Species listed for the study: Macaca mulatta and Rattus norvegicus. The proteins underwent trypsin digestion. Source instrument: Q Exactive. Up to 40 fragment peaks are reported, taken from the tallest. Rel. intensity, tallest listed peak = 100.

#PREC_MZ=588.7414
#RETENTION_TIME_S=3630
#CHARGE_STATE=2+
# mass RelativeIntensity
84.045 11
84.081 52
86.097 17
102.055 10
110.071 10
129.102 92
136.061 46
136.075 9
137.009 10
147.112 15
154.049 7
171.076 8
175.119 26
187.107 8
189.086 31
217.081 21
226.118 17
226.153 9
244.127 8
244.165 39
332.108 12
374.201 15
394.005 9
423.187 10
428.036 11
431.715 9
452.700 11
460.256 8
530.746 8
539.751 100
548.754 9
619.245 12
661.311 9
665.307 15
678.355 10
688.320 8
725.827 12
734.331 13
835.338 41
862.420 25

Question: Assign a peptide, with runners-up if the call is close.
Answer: SEDMRFS[Phospho]PK
Conf.: 0.99

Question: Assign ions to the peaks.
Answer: imm(E-H2O) (84.045), imm(K-NH3) (84.081), imm(E) (102.055), y1-H2O (129.102), y1 (147.112), a2 (189.086), b2 (217.081), y2-H2O (226.153), y2 (244.165), b3 (332.108), y6-H3PO4++ (374.201), y6++ (423.187), y7-H3PO4++ (431.715), y4-H3PO4 (460.256), precursor-H3PO4++ (539.751), b5 (619.245), b7-H3PO4 (835.338), y7-H3PO4 (862.420)

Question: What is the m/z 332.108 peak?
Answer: You are looking at b3 at m/z 332.108, which corresponds to the first 3 residues (SED), charge 1+.

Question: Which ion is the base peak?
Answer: At m/z 539.751 the ion is precursor-H3PO4++, which denotes the whole peptide after loss of phosphoric acid.

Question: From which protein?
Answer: TP53-binding protein 1 (TP53BP1, H9EW55, Macaca mulatta), residues 264 to 272 (not unique: other genes encoding it, 1).

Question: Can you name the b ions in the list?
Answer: b2, b3 and b5.